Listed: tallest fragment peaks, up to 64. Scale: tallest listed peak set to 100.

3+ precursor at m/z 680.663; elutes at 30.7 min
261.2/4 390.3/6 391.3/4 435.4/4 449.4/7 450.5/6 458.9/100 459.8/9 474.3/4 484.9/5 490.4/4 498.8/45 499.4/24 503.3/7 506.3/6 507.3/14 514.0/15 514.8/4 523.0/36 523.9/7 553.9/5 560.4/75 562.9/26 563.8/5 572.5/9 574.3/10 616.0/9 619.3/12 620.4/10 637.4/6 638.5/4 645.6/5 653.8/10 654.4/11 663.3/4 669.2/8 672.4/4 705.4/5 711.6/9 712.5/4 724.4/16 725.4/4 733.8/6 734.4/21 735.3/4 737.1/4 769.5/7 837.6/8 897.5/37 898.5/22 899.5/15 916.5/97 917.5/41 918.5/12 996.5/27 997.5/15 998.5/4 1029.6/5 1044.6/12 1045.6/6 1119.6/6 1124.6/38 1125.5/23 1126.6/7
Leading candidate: ITEFQDYVQPNMALENK (99%)
Chemical formula: C90H138N22O30S; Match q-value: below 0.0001; Observed mass: 2038.967 Da; Order not shown by the fragments: I1-Q5, P10-N11, N16-K17
Annotated peaks:
261.2/4[y2] 390.3/6[y3] 391.3/4[?] 435.4/4[?] 449.4/7[?] 450.5/6[?] 458.9/100[y8 2+] 459.8/9[?] 474.3/4[?] 484.9/5[?] 490.4/4[?] 498.8/45[b8 2+] 499.4/24[?] 503.3/7[y4] 506.3/6[?] 507.3/14[?] 514.0/15[y9-H2O 2+] 514.8/4[?] 523.0/36[y9 2+] 523.9/7[?] 553.9/5[b9-H2O 2+] 560.4/75[?] 562.9/26[b9 2+] 563.8/5[?] 572.5/9[y10 2+] 574.3/10[y5] 616.0/9[?] 619.3/12[b5] 620.4/10[?] 637.4/6[?] 638.5/4[?] 645.6/5[?] 653.8/10[y11 2+] 654.4/11[?] 663.3/4[?] 669.2/8[?] 672.4/4[?] 705.4/5[y6] 711.6/9[y12 2+] 712.5/4[?] 724.4/16[?] 725.4/4[?] 733.8/6[?] 734.4/21[b6] 735.3/4[b6 isotope] 737.1/4[?] 769.5/7[b13 2+] 837.6/8[?] 897.5/37[b7] 898.5/22[b7 isotope] 899.5/15[?] 916.5/97[y8] 917.5/41[y8 isotope] 918.5/12[?] 996.5/27[b8] 997.5/15[b8 isotope] 998.5/4[?] 1029.6/5[?] 1044.6/12[y9] 1045.6/6[y9 isotope] 1119.6/6[?] 1124.6/38[b9] 1125.5/23[b9 isotope] 1126.6/7[?]

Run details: This one is from Eubacterium limosum. Sample conditions: strain: ATCC 8486; material: cells; medium: defined medium with 50 mM proline betaine; treatment: growth substrate proline betaine. The protease here was trypsin. MS used: Orbitrap Fusion. Fragment masses are of low resolution, good to about 0.5 m/z.